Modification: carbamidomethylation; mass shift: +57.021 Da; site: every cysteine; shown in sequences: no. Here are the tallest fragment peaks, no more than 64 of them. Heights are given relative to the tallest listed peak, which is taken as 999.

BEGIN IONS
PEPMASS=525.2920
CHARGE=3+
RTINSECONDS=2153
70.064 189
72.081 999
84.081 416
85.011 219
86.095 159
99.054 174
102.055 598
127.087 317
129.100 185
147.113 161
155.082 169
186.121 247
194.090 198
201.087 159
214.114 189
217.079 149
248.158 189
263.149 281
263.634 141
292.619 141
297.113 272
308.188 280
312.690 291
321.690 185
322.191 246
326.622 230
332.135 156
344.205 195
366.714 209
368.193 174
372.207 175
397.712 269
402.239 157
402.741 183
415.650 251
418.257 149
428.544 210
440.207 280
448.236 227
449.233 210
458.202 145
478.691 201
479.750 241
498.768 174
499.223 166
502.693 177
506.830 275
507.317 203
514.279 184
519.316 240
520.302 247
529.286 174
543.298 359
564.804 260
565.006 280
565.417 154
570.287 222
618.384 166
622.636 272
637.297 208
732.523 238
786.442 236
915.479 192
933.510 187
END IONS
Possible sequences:
  RGASK[+43.0058]VEANVTAVTK 65%
  [+43.0058]-RGASKVEANVTAVTK 20%
These differ only in where the modification sits.
Protein's organism: Haloferax mediterranei; Observed mass: 1572.854 Da
Annotation under the best match:
147.11,y1
248.16,y2
519.32,y5
618.38,y6
366.71,y7 2+
402.24,y8 2+
543.30,b5
321.69,b6 2+
786.44,y8-NH3
915.48,y9-NH3
99.05,b2-NH3 2+
263.15,b5-H2O 2+
570.29,b11-NH3 2+
72.08,immonium V
84.08,immonium K-NH3
102.06,immonium E

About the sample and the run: Sample from Haloferax mediterranei ATCC 33500. The study characterises the membrane proteome of the haloarchaeon Haloferax mediterranei grown anaerobically with nitrate (denitrifying conditions). Membranes were solubilised with Triton X-100 into micelles, which were enriched for denitrification enzymes by two anion-exchange chromatography steps, and the crude extract and eluates were analysed by LC-MS/MS. Recorded for this sample: strain: R-4 (ATCC 33500); material: membrane fraction (detergent micelles); genotype: wild type; treatment: anaerobic with 50 mM nitrate (denitrifying); time: 6 days anaerobic incubation; medium: 20% salt water with 0.5% yeast extract; extract: Triton X-100 solubilised membrane proteins; method: reversed-phase peptide LC, positive ESI QTOF, Auto MS/MS. Digestion protease: trypsin. Fragmentation was done with CID.